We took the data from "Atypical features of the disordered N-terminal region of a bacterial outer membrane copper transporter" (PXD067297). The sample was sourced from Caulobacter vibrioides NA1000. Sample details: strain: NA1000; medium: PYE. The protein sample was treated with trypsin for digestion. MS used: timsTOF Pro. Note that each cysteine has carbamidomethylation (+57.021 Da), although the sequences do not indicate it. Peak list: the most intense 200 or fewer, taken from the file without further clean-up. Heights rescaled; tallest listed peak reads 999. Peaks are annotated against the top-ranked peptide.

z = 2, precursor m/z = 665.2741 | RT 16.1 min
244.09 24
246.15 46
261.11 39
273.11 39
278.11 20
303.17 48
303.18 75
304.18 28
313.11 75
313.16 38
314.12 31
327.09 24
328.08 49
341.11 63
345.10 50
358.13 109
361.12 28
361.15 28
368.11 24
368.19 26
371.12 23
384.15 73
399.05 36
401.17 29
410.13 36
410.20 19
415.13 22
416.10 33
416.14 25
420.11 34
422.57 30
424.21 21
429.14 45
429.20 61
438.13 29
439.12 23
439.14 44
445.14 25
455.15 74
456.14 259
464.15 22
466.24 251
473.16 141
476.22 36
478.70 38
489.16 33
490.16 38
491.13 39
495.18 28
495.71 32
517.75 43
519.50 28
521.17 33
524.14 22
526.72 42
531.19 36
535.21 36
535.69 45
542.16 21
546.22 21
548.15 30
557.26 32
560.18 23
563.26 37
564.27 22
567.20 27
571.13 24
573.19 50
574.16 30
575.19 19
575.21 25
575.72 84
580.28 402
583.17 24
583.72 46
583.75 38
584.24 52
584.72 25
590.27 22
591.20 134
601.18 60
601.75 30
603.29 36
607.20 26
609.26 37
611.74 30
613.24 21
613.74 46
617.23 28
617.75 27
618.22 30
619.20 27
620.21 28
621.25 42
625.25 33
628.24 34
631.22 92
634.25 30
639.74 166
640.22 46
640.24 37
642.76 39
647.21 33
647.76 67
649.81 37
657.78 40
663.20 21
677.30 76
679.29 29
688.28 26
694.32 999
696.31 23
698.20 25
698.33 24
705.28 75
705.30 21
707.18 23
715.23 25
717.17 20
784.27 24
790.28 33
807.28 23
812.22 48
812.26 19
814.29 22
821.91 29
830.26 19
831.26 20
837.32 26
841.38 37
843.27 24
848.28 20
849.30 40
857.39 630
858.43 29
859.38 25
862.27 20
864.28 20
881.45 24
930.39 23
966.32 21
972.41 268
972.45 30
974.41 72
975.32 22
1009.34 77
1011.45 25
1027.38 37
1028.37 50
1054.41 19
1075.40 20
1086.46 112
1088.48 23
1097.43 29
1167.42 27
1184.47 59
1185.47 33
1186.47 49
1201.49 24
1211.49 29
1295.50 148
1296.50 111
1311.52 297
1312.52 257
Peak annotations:
b3 244.09
y2 246.15
int(YN) 278.11
y3 303.17
b4-17 341.11
int(DND) 345.10
b4 358.13
int(ADND) 416.14
y7^2+ 429.20
b5-18 455.15
b5-17 456.14
y4 466.24
b5 473.16
y9-17^2+ 535.21
y5-17 563.26
y5 580.28
b6-18 618.22
b6-17 619.20
y11-17^2+ 628.24
y6-17 677.30
y6 694.32
y7 857.39
y8 972.41
b9 1027.38
y9 1086.46
y10-17 1184.47
y10-17 isotope 1185.47
y10 1201.49
Peptide candidates: {"GADNDYNNYGAR": 0.99}
Calculated monoisotopic mass: 1328.5382 Da
Explained intensity: 42%
Species: Caulobacter vibrioides
Order not shown by the fragments: G1-A2, A11-R12